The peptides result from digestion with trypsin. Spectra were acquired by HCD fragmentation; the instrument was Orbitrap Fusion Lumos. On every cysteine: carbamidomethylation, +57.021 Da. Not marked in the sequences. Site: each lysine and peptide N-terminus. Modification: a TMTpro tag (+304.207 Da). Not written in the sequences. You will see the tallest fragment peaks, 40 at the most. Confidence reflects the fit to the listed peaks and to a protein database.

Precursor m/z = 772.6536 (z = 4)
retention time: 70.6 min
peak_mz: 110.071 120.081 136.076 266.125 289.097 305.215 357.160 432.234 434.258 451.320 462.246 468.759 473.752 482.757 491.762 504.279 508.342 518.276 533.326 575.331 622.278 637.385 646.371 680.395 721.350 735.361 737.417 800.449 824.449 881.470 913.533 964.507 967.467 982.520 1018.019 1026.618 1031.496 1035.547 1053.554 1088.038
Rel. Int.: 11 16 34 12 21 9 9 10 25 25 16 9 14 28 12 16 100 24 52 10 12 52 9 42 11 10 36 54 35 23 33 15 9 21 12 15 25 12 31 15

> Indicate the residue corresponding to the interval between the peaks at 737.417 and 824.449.
The gap comes to 87.032. The residue that fits is serine (S), residue mass 87.032.

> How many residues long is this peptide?
Length: 22 residues.

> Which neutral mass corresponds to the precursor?
Mass (neutral) 3086.585 Da, computed as (m/z − 1.00728) × 4.

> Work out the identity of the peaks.
y1 = 451.32 | y2 = 508.34 | y3 = 637.39 | y4 = 800.45 | y5 = 913.53 | y6 = 1026.62 | y8^2+ = 646.37 | y14^2+ = 1018.02 | b1 = 434.26 | b2 = 533.33 | b3 = 680.40 | b4 = 737.42 | b5 = 824.45 | b6 = 881.47 | b7 = 982.52 | b8 = 1053.55 | b15^2+ = 967.47 | b16^2+ = 1031.50 | b17^2+ = 1088.04 | b7-H2O = 964.51 | b8-H2O = 1035.55 | int HQ = 266.13 | int CQ = 289.10 | int VCP = 357.16 | int PVHQ = 462.25 | int PVHQI = 575.33 | imm H = 110.07 | imm F = 120.08 | imm Y = 136.08 | intact tag = 305.22

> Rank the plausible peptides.
EVFGSGTACQVCPVHQILYEGK (0.99)

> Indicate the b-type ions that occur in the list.
b1, b2, b3, b4, b5, b6, b7, b8, b15, b16 and b17.